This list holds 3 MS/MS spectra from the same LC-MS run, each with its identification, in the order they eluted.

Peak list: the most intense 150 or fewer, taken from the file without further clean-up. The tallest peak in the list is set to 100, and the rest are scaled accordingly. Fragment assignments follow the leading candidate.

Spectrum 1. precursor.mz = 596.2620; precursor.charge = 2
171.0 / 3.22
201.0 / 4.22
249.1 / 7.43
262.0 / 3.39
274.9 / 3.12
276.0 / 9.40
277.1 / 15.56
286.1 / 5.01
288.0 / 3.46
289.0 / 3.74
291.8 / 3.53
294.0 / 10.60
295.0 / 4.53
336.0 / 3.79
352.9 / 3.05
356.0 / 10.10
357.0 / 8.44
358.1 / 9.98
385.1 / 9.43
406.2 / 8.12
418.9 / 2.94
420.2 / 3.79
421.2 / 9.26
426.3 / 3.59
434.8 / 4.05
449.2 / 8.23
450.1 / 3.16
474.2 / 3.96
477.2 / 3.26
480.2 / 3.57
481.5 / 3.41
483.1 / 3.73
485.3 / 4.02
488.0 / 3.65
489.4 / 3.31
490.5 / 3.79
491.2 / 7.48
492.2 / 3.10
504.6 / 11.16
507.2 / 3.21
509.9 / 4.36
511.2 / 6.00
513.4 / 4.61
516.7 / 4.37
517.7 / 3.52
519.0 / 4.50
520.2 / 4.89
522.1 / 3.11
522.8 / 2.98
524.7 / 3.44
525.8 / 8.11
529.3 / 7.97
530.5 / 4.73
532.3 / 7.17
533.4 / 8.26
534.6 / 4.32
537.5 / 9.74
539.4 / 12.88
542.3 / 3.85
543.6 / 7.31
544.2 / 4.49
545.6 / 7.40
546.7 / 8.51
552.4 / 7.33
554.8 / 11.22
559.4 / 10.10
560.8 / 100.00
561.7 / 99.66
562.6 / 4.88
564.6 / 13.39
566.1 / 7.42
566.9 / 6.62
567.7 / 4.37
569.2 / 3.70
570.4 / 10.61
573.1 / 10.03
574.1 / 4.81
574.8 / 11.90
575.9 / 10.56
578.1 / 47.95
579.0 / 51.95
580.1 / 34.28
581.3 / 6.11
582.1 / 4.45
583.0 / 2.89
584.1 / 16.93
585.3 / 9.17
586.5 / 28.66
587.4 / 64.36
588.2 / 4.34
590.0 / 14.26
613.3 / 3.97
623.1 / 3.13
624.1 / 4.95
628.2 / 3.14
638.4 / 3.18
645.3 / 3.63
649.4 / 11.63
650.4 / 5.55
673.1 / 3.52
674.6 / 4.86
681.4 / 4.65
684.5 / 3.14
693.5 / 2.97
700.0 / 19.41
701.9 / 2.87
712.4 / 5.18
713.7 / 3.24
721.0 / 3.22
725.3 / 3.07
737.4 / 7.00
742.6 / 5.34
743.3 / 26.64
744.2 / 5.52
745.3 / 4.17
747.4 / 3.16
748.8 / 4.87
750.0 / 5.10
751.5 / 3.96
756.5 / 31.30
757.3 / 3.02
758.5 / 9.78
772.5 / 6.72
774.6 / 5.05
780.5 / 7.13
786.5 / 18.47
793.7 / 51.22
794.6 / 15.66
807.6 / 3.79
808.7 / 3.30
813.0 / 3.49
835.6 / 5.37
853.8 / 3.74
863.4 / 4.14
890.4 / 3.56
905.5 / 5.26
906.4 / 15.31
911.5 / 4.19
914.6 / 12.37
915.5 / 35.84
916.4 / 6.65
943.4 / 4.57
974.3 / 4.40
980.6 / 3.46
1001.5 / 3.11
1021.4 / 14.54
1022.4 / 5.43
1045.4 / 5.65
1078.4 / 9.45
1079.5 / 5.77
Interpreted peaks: 420.2 is y4 | 743.3 is y6 | 906.4 is y7 | 1021.4 is y8 | 1078.4 is y9 | 171.0 is b2 | 286.1 is b3 | 449.2 is b4 | 974.3 is b8 | 1045.4 is b9 | 421.2 is a4 | 587.4 is precursor-H2O++ | 450.1 is b4 isotope | 744.2 is y6 isotope | 1022.4 is y8 isotope | 1079.5 is y9 isotope
First choice: LGDYYC[+57.0215]MAAK
How sure: good

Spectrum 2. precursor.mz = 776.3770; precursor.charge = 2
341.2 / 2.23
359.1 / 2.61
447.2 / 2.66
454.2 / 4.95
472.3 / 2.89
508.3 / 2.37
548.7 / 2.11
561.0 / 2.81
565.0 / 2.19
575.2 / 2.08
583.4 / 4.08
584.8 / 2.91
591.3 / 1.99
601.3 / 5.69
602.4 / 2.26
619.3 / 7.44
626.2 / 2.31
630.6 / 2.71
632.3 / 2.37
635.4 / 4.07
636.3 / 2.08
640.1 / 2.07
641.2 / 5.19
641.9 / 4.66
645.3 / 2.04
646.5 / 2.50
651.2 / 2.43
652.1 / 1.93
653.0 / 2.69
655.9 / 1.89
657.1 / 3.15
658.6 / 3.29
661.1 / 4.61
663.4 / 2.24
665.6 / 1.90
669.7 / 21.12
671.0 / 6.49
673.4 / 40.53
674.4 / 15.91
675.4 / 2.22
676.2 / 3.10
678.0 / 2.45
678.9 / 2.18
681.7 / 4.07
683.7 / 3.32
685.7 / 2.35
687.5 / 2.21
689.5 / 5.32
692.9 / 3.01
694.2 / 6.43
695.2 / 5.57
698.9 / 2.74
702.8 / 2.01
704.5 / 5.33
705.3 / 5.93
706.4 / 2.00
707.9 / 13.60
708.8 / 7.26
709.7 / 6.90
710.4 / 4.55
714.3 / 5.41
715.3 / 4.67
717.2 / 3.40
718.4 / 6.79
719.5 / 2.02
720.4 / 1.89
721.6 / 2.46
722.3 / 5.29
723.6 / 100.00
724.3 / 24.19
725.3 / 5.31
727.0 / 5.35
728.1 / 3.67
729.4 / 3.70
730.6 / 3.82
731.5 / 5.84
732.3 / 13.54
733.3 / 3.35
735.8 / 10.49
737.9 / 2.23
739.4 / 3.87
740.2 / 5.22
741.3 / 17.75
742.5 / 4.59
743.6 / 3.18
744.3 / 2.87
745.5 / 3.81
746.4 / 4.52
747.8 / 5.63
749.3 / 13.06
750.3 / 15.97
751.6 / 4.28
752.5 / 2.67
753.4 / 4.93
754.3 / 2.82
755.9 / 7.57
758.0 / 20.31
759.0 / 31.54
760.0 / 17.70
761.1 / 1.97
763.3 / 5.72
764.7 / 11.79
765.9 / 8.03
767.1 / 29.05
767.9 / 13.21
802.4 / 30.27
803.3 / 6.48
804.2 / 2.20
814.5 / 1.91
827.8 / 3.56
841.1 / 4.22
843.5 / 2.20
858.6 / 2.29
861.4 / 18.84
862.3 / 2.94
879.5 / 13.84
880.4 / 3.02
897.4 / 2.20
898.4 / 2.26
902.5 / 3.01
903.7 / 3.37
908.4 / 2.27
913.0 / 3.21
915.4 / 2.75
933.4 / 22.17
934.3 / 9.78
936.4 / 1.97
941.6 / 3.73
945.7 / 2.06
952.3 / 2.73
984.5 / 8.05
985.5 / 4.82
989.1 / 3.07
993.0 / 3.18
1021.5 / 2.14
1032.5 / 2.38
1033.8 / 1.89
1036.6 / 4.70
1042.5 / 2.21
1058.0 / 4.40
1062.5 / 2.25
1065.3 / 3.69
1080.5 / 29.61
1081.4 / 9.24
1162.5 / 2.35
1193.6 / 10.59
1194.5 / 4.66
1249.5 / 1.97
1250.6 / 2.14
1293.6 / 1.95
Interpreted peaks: 447.2 is y4 | 673.4 is y6 | 802.4 is y7 | 933.4 is y8 | 1080.5 is y9 | 1193.6 is y10 | 741.3 is y13++ | 359.1 is b4 | 472.3 is b5 | 619.3 is b6 | 750.3 is b7 | 879.5 is b8 | 1162.5 is b11 | 1249.5 is b12 | 915.4 is y8-H2O | 1062.5 is y9-H2O | 341.2 is b4-H2O | 601.3 is b6-H2O | 732.3 is b7-H2O | 861.4 is b8-H2O | 602.4 is b6-H2O isotope | 674.4 is y6 isotope | 733.3 is b7-H2O isotope | 803.3 is y7 isotope | 862.3 is b8-H2O isotope | 880.4 is b8 isotope | 934.3 is y8 isotope | 1081.4 is y9 isotope | 1194.5 is y10 isotope
First choice: ATSVLFMEPEGSQR
How sure: good

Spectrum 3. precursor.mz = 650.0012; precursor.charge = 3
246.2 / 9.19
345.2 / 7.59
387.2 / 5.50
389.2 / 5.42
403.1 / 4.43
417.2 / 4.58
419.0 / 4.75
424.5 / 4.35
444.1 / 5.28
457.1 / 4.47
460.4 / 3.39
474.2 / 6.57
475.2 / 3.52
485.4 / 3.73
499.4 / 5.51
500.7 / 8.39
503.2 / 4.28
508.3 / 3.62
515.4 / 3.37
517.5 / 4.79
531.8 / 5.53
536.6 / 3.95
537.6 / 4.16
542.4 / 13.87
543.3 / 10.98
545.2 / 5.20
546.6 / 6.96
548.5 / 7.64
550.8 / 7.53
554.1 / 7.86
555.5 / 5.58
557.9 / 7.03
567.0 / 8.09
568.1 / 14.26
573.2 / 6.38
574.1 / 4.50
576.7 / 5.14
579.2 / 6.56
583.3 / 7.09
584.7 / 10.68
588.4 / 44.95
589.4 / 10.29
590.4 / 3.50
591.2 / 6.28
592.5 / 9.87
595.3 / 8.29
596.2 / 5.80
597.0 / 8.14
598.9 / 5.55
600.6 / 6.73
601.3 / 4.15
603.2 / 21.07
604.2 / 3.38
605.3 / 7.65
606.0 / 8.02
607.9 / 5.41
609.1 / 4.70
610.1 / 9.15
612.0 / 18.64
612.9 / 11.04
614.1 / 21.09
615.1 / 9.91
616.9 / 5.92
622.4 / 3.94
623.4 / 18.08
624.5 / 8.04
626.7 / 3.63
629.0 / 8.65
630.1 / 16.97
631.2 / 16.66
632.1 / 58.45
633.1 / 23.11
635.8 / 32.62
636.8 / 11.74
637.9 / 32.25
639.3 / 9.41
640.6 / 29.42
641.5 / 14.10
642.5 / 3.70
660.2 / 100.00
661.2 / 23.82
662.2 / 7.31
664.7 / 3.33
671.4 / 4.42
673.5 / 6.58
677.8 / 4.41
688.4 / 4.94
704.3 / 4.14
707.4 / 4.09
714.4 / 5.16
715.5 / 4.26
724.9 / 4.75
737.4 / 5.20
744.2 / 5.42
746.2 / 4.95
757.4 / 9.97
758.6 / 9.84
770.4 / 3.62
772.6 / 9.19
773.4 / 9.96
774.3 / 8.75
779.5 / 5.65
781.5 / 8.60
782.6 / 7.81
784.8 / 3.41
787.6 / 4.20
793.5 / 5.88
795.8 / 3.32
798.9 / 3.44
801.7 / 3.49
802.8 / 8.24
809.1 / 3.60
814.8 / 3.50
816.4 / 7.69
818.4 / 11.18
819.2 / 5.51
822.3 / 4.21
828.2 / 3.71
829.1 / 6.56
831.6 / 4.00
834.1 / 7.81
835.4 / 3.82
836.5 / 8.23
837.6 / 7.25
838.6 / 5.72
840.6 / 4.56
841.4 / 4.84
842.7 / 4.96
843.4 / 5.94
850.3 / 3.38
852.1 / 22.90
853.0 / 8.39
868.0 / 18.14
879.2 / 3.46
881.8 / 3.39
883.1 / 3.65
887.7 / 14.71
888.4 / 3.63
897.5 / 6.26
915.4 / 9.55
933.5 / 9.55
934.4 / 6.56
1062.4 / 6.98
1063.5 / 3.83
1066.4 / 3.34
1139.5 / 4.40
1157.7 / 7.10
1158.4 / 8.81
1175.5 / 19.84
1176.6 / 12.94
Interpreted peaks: 246.2 is y2 | 345.2 is y3 | 474.2 is y4 | 603.2 is y5 | 660.2 is y6 | 773.4 is y7 | 933.5 is b8 | 1062.4 is b9 | 1175.5 is b10 | 588.4 is b10++ | 852.1 is b15++ | 887.7 is b16++ | 632.1 is b5-H2O | 915.4 is b8-H2O | 635.8 is b11-H2O++ | 604.2 is y5 isotope | 633.1 is b5-H2O isotope | 661.2 is y6 isotope | 934.4 is b8 isotope | 1063.5 is b9 isotope | 1176.6 is b10 isotope
First choice: EYLDEALVEILGEEVAR
How sure: firm

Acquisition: Proteins were digested with trypsin. Fragmentation mode: CID. The fragment scans are low resolution (about ±0.5 m/z).